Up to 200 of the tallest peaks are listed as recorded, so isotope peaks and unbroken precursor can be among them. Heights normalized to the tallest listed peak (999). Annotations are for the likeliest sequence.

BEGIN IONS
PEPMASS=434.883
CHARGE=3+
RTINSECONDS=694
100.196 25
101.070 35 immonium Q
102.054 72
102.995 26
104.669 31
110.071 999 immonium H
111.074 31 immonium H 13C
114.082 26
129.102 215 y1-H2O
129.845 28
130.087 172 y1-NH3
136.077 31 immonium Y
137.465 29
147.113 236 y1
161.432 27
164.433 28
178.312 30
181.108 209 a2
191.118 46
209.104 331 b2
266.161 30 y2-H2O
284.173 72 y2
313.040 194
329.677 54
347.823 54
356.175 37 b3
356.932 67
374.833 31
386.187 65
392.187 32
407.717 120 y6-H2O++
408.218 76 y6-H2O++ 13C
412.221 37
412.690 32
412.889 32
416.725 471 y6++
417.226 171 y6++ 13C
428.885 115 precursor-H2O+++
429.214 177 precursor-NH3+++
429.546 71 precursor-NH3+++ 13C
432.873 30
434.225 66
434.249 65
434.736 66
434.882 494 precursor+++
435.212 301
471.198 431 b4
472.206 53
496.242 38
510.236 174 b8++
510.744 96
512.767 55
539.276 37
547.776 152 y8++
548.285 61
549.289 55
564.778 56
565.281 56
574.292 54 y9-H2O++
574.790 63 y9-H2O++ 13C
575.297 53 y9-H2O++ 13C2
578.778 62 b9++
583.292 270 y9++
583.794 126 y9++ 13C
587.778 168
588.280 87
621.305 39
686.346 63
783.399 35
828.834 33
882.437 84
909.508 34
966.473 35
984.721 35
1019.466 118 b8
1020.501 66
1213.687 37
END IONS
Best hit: HAFDTRYQHK
Assignment confidence: secure
Modifications: none | Elemental formula: C58H83N19O16 | Intensity explained: 67% | Protein's organism: Homo sapiens | Observed mass: 1301.627 Da | Order not shown by the fragments: T5-Q8

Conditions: The sample was obtained from Homo sapiens. enzyme=trypsin. The fragments were produced by HCD.